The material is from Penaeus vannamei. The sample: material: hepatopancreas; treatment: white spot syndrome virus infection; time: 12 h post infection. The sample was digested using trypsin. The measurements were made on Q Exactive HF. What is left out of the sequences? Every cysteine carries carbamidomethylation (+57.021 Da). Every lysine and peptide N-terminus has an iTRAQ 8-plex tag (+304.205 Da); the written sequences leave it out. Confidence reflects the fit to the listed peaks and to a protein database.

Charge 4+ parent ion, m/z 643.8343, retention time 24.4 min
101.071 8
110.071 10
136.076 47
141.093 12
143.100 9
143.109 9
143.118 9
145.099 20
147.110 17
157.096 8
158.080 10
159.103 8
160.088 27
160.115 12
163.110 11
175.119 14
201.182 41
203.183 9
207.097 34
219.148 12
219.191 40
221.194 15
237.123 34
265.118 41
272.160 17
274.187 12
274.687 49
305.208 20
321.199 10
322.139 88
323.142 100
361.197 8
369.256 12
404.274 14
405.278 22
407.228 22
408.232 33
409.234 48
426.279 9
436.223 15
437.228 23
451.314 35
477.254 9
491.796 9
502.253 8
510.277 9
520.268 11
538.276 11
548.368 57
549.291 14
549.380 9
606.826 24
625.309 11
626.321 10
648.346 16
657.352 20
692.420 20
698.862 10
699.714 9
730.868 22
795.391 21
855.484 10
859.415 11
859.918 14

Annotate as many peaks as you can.
451.314,y1+
548.368,y2+
274.687,y2++
692.420,y4+
855.484,y5+
369.256,b1++
426.279,b2++
491.796,b3++
606.826,b5++
657.352,b6++
730.868,b7++
795.391,b8++
859.415,b9++
648.346,b6-H2O++
101.071,imm(Q)
136.076,imm(Y)
859.918,b9++ M+1

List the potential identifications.
KNMDDTM[Oxidation]EQYGSPK
Est. probability: 99%

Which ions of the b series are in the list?
b1, b2, b3, b5, b6, b7, b8 and b9.

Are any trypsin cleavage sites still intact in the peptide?
1 skipped, after K1.